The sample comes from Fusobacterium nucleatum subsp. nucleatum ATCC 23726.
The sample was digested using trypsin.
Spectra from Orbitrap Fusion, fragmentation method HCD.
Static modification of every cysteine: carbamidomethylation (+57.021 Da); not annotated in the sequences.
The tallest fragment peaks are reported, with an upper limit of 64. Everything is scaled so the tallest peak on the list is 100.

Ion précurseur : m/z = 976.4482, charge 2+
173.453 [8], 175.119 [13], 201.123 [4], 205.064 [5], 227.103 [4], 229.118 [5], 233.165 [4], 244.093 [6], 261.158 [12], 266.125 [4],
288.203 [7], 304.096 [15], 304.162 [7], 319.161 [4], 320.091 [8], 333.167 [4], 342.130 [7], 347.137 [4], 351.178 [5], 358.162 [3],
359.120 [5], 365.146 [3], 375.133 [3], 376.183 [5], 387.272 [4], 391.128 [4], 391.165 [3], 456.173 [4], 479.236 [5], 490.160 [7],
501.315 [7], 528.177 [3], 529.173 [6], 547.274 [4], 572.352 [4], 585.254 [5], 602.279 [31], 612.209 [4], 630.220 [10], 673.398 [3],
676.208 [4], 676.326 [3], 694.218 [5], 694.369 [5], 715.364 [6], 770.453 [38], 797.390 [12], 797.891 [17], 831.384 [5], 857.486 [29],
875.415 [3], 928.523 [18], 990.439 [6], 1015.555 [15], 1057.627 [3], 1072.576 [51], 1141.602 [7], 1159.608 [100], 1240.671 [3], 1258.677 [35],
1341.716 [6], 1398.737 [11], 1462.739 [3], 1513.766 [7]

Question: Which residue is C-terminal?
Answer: The residue is arginine (R).

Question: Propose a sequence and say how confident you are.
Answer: MGDADGM(ox)VSGSASPTANVLR - confident

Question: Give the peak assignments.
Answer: 175.119 is y1 | 205.064 is GM(ox) internal | 244.093 is GDA internal | 288.203 is y2 | 304.096 is b3 | 320.091 is DGM(ox) internal | 347.137 is a4 | 359.120 is GDAD internal | 375.133 is b4 | 387.272 is y3 | 391.128 is ADGM(ox) internal | 391.165 is GM(ox)VS internal | 490.160 is b5 | 501.315 is y4 | 529.173 is b6-18 | 572.352 is y5 | 630.220 is b7-64 | 673.398 is y6 | 676.208 is b7-18 | 694.218 is b7 | 770.453 is y7 | 857.486 is y8 | 928.523 is y9 | 1015.555 is y10 | 1072.576 is y11 | 1141.602 is y12-18 | 1159.608 is y12 | 1240.671 is y13-18 | 1258.677 is y13 | 1341.716 is y14-64 | 1398.737 is y15-64 | 1462.739 is y15 | 1513.766 is y16-64
Another precursor seems to contribute: NVHQLEELNEAQVEGDK [z=2] - 319.161 is y3 | 351.178 is b3 | 479.236 is b4 | 547.274 is y5 | 875.415 is y8